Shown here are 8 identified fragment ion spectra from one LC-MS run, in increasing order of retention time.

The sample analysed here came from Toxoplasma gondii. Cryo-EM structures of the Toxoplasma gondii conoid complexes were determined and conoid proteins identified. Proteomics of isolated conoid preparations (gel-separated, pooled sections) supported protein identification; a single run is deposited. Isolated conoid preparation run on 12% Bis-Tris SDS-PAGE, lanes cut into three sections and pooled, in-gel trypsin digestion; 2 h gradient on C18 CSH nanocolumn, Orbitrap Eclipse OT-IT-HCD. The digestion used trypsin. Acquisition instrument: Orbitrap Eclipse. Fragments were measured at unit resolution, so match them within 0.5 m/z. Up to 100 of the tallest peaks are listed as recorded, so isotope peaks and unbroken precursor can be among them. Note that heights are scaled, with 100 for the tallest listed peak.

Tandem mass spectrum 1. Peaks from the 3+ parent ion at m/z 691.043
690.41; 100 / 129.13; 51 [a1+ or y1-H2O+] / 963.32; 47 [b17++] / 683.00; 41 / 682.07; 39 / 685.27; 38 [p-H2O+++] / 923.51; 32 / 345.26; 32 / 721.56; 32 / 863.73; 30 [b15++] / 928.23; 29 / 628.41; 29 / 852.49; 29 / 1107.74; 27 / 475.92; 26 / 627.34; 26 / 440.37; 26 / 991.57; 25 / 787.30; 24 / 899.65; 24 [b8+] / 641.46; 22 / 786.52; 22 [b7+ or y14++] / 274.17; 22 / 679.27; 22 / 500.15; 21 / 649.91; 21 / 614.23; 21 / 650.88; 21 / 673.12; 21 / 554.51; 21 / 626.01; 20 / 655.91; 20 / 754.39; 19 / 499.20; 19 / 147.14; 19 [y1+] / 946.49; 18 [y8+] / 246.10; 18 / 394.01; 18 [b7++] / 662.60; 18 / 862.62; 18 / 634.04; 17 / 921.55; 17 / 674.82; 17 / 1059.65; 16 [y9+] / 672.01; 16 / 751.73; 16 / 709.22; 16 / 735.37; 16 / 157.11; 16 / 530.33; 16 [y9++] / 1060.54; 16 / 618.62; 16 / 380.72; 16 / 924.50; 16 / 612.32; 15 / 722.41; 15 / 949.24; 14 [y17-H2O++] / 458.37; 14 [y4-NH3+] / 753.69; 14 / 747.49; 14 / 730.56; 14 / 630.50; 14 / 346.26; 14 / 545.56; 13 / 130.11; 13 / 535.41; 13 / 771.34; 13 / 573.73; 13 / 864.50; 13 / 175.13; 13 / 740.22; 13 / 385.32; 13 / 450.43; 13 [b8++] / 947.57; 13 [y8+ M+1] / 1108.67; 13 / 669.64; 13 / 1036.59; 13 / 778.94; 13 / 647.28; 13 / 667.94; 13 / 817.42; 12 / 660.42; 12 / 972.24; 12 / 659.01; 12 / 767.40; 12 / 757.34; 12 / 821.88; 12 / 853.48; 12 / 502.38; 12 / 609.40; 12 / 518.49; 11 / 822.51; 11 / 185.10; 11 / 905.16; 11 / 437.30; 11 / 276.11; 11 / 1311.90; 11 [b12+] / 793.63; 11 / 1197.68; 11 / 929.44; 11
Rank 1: RLETTGQLLIADREEQAK
Est. probability: 0.99
Competing matches: -
Formula: C87H151N27O31
Monoisotopic mass: 2070.1069 Da
Source protein: Transmembrane protein (TGME49_212300, S8G5E3)

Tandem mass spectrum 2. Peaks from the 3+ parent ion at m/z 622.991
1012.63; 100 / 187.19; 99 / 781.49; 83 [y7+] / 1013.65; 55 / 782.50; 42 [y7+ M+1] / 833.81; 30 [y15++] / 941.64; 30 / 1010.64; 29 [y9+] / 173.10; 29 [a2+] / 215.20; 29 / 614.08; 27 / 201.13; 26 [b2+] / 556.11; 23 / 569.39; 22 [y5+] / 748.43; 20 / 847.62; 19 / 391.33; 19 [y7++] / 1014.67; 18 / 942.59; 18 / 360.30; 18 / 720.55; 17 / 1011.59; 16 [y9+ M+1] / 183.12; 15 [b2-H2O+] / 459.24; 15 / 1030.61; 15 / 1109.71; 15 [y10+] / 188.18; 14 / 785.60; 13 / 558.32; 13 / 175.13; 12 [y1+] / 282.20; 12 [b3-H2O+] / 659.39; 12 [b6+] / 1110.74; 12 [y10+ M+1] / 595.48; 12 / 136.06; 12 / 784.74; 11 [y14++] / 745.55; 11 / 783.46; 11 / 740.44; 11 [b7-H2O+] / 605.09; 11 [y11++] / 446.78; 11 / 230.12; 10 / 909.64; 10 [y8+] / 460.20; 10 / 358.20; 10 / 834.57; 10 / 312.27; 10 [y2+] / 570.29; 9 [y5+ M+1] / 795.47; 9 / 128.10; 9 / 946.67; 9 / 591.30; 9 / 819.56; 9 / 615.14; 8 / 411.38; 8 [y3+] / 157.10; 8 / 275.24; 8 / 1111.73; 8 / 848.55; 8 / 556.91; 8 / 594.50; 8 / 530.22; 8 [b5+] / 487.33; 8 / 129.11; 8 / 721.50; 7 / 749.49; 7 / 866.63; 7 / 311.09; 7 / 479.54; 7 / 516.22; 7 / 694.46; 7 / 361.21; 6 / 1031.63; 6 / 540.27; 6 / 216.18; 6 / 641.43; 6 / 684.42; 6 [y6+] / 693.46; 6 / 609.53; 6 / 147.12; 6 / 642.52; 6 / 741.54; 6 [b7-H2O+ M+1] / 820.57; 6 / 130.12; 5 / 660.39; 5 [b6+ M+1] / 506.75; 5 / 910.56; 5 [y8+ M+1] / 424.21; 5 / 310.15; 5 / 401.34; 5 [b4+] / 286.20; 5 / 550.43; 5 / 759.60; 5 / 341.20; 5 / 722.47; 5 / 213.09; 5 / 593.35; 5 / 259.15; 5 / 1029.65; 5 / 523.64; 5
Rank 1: VTVTEEVVTQPDGTVHR
Est. probability: 0.99
Competing matches: -
Formula: C79H131N23O29
Monoisotopic mass: 1865.9483 Da
Source protein: DnaJ domain-containing protein (TGME49_313400, A0A125YKK9)

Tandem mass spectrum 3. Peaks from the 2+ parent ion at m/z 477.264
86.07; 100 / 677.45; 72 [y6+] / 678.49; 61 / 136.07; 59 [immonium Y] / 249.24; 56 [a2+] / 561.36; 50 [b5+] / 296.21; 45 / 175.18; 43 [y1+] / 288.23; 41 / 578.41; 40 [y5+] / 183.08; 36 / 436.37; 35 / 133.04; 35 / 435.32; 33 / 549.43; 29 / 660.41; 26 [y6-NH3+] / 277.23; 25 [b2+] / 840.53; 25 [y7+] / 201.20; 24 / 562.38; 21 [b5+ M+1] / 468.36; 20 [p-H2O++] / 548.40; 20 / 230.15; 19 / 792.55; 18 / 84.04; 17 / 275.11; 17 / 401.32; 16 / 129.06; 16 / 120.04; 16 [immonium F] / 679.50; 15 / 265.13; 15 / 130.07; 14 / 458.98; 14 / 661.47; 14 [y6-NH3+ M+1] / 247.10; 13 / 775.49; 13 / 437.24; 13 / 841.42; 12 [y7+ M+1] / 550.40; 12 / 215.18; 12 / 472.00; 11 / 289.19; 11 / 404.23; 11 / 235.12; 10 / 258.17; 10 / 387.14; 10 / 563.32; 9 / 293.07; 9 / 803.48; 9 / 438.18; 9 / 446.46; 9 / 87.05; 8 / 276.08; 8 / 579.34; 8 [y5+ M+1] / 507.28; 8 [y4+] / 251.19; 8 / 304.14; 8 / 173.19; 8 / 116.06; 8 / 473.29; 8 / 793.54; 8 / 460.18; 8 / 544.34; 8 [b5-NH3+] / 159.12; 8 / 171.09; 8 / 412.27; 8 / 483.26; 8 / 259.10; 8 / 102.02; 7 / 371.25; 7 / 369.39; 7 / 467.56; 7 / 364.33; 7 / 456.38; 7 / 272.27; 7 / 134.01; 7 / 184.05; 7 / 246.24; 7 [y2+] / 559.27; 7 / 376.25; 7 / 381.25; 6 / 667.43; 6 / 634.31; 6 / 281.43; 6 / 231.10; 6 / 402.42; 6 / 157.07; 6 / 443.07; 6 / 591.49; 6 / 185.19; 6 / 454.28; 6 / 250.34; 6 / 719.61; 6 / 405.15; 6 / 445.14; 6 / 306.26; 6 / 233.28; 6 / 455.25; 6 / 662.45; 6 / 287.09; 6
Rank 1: IYVANFAR
Est. probability: 0.99
Competing matches: -
Formula: C45H68N12O11
Monoisotopic mass: 952.5131 Da
Source protein: MORN repeat-containing protein (TGME49_313290, A0A125YL40)

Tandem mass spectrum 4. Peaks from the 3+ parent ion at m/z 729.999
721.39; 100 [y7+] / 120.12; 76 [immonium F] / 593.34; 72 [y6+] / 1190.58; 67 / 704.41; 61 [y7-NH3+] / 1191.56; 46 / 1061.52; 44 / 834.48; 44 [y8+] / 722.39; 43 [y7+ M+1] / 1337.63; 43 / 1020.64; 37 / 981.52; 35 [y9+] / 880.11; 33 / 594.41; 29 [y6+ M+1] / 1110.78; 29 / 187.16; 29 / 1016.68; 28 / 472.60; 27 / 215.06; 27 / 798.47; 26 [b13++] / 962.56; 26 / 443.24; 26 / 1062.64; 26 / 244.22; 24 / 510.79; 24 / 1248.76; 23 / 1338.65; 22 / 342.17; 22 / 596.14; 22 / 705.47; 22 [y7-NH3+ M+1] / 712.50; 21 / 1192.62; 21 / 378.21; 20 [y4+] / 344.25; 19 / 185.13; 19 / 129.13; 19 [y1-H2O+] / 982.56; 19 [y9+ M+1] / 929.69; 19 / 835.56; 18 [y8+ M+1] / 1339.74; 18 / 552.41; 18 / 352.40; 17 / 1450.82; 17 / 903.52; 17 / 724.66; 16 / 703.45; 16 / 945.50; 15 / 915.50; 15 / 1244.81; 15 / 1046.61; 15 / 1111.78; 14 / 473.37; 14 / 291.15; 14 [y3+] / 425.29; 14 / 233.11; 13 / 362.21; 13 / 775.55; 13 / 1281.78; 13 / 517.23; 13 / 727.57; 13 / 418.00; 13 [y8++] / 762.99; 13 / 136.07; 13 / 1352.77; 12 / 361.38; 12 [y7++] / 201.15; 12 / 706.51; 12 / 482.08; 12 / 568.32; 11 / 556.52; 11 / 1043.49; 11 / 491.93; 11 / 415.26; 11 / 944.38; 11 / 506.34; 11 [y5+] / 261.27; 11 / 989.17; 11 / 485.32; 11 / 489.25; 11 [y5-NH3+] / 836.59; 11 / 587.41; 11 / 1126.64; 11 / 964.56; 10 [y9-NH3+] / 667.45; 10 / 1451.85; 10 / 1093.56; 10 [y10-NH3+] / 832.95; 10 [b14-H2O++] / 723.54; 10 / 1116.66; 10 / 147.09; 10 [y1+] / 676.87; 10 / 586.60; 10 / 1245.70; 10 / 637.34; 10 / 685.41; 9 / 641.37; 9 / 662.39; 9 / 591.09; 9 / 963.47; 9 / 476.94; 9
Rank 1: QTDDEM(+15.99)RSVEFLQSQSGSK
Est. probability: 0.99
Competing matches: -
Formula: C88H142N26O37S
Monoisotopic mass: 2186.9750 Da
Source protein: Uncharacterized protein (TGME49_252630, A0A125YXK6)

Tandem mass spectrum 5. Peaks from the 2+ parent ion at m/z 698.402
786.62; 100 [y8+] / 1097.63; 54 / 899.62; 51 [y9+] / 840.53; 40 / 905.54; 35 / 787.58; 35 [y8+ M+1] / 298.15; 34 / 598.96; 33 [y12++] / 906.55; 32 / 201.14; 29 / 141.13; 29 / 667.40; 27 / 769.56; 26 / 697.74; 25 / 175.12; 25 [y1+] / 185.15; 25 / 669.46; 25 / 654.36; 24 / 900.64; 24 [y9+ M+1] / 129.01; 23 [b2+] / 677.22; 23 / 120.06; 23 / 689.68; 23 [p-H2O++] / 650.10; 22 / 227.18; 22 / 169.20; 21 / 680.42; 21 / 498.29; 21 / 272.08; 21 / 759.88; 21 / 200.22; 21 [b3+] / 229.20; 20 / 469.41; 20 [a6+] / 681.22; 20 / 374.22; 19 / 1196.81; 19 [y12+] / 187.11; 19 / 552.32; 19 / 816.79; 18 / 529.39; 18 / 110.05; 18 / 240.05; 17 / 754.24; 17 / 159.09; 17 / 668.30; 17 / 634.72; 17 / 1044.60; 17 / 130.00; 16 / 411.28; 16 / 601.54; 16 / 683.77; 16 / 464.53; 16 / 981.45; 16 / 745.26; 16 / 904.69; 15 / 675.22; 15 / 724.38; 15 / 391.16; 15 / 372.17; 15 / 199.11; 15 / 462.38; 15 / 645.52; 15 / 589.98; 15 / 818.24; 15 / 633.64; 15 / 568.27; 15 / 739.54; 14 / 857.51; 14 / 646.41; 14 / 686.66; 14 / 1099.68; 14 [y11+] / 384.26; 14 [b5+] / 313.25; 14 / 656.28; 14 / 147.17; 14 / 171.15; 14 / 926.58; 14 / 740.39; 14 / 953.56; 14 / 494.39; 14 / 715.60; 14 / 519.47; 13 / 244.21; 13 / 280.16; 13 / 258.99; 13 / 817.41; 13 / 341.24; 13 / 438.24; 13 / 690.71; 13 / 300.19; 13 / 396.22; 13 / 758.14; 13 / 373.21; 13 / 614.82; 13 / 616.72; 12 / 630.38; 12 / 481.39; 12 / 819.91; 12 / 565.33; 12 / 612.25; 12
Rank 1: AGAPSLLSPGVSALR
Est. probability: 0.98
Competing matches: -
Formula: C61H106N18O19
Monoisotopic mass: 1394.7882 Da
Source protein: PHD-finger domain-containing protein (TGME49_234900, S8EZZ6)

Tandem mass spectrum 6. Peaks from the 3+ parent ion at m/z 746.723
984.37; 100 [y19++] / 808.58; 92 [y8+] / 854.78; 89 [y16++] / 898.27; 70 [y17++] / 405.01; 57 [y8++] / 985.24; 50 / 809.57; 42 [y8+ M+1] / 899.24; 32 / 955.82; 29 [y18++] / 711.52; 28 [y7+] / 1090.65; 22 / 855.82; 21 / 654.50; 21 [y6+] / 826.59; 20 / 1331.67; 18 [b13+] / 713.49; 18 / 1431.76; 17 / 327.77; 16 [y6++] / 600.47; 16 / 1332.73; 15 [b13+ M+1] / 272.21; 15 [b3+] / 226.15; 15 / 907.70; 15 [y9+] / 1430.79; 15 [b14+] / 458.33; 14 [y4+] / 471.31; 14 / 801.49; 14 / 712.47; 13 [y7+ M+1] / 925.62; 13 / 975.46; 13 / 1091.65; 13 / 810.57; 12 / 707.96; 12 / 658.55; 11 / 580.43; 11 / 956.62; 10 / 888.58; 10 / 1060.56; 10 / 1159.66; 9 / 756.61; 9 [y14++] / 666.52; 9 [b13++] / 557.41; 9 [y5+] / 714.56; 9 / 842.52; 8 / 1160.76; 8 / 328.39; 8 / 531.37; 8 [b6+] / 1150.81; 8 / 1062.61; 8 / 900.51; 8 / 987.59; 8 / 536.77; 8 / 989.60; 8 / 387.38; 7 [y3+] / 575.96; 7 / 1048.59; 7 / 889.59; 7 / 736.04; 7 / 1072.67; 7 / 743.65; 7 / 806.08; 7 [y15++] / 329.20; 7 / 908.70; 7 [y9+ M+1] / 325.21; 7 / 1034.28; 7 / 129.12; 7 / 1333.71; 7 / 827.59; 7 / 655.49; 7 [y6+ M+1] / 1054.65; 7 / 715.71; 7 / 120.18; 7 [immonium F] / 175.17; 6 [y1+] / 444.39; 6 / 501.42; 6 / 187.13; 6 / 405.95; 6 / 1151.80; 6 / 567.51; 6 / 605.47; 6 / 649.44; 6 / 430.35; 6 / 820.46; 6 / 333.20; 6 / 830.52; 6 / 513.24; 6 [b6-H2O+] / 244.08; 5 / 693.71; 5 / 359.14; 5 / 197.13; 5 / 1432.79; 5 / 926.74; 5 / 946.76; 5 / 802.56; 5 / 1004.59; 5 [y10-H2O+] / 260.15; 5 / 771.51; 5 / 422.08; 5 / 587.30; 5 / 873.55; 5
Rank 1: GDVGDSPVFRGEDVPGPVAVLR
Est. probability: 0.99
Competing matches: -
Formula: C98H156N28O32
Monoisotopic mass: 2237.1440 Da
Source protein: Cyclic nucleotide-binding domain-containing protein (TGME49_219070, S8EN17)

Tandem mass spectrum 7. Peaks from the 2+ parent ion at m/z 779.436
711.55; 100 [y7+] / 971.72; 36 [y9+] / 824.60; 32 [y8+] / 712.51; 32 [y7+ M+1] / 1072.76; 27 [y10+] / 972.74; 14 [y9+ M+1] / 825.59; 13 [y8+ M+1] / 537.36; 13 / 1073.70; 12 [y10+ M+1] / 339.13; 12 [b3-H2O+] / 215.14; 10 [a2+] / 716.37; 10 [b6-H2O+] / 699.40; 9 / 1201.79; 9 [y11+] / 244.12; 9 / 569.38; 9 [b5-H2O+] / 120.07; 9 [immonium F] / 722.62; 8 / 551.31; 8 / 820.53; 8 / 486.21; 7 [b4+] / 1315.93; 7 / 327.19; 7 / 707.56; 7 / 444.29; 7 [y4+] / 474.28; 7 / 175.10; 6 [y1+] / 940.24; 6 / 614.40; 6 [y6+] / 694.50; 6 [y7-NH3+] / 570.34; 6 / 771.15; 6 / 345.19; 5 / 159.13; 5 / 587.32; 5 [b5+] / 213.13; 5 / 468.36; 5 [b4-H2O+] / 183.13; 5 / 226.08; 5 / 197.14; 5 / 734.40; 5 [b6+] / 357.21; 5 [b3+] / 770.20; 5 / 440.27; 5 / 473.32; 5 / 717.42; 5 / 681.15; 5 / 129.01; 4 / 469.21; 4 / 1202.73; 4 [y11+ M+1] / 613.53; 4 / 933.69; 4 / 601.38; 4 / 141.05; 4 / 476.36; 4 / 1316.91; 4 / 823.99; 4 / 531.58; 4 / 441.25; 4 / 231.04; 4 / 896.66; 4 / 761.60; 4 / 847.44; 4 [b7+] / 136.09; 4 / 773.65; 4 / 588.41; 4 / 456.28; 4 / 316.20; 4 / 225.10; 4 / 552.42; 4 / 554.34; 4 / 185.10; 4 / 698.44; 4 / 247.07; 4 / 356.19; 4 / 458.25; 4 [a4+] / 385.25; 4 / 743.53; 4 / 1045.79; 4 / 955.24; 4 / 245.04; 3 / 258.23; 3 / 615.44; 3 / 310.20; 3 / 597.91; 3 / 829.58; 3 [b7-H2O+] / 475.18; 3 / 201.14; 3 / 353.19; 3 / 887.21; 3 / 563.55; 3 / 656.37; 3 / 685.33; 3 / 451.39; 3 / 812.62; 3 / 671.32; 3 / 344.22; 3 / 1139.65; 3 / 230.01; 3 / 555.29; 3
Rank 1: ELNETFLPGLGVLR
Est. probability: 0.98
Competing matches: -
Formula: C71H116N18O21
Monoisotopic mass: 1556.8562 Da
Source protein: KHDC4/BBP-like KH-domain type I domain-containing protein (TGME49_226320, A0A125YPV2)

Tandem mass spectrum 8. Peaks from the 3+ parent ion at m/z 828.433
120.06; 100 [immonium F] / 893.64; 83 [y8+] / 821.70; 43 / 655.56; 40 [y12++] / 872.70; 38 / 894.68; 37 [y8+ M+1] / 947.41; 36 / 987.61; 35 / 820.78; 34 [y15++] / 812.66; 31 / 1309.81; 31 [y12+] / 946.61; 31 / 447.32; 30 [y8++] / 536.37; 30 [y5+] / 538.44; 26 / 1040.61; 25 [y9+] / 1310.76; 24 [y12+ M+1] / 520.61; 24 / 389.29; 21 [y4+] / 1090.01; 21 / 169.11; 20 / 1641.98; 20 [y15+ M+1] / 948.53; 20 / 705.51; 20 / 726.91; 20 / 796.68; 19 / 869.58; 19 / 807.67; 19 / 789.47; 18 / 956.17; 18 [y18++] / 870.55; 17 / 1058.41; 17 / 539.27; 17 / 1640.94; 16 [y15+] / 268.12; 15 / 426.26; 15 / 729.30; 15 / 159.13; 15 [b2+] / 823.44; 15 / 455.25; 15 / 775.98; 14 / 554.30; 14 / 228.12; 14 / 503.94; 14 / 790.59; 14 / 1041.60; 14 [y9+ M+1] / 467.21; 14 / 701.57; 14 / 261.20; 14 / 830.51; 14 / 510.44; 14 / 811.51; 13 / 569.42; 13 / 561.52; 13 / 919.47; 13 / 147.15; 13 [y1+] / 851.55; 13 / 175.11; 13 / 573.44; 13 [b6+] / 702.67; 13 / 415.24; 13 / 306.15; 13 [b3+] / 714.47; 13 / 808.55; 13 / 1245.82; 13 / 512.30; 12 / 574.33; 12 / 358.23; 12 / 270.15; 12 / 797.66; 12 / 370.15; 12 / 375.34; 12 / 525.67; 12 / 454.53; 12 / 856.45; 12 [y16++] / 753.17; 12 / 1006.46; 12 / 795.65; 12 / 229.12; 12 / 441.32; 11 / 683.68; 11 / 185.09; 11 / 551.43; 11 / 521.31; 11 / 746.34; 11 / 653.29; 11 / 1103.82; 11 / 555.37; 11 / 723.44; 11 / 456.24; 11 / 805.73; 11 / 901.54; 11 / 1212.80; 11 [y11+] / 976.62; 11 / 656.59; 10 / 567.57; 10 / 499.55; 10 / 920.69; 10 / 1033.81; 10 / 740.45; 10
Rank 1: SAFPAVQAAPSFPTAFPM(+15.99)IFGGKK
Est. probability: 0.99
Competing matches: -
Formula: C118H175N27O30S
Monoisotopic mass: 2482.2719 Da
Source protein: Tryptophan--tRNA ligase, cytoplasmic (TGME49_288360, A0A125YPR4)